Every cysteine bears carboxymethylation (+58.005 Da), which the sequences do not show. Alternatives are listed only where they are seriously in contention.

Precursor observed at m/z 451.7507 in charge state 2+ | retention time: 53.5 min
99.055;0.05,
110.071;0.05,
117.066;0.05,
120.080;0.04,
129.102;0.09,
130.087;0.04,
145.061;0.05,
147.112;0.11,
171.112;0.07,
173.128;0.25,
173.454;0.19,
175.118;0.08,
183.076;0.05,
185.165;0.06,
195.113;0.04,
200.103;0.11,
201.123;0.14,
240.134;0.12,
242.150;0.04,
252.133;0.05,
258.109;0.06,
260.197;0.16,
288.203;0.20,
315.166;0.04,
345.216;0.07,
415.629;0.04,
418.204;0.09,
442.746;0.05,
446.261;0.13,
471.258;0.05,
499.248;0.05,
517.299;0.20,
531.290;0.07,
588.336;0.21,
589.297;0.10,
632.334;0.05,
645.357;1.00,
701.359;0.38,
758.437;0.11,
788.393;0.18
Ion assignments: {"117.066": "a2", "129.102": "y1-H2O", "130.087": "y1-NH3", "145.061": "b2", "147.112": "y1", "171.112": "internal LG", "173.128": "internal SL-CO", "200.103": "internal GAA", "201.123": "internal SL", "240.134": "b3-H2O", "242.150": "internal LGA", "258.109": "internal AGE", "260.197": "y2", "315.166": "b4", "442.746": "p-H2O++", "446.261": "y4", "517.299": "y5", "588.336": "y6", "645.357": "y7", "758.437": "y8"}
Proposed peptide: GSLGAAGELK (confidence 99%)
Modifications: none
Chemical formula: C38H67N11O14
Share of listed intensity explained: 61%
Bond coverage: 7 of 9
Source protein: AHNAK nucleoprotein (Ahnak, E9Q616)
Measured neutral mass: 901.487 Da
Order taken from the database: G1-S2, G7-E8

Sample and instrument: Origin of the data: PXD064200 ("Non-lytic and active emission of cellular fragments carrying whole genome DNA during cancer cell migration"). The sample under study is from Mus musculus. EV proteins from 200 ml conditioned medium; 20 µg in-gel stacking, DTT reduction, alkylation, trypsin; C18 nanoLC 3 h gradient; Orbitrap Fusion DDA, MS1 120k, HCD 15k, top speed. Protein cleavage by trypsin. Spectra from Orbitrap Fusion.